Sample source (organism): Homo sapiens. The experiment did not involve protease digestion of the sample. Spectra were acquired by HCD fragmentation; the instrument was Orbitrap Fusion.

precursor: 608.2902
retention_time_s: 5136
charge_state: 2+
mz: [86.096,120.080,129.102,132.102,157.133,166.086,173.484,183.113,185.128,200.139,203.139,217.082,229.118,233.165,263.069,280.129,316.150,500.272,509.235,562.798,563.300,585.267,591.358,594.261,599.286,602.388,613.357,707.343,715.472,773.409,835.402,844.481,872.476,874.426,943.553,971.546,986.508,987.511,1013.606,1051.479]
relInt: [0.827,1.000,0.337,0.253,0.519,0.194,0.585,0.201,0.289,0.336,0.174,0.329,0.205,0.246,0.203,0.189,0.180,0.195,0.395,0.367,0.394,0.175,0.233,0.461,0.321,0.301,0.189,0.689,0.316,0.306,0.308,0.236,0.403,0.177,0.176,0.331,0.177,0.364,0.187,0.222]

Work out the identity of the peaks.
y1 166.086
y2 280.129
y4 509.235
b5 594.261
b6 707.343
b7 835.402
y9-NH3 1051.479
a2 233.165
precursor-H2O++ 599.286
imm L/I 86.096
imm F 120.080

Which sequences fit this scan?
FLM(ox)DAIQTNF - very strong, 99%

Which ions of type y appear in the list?
y1, y2 and y4.

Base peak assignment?
m/z 120.080 corresponds to imm F, i.e. the immonium ion of phenylalanine.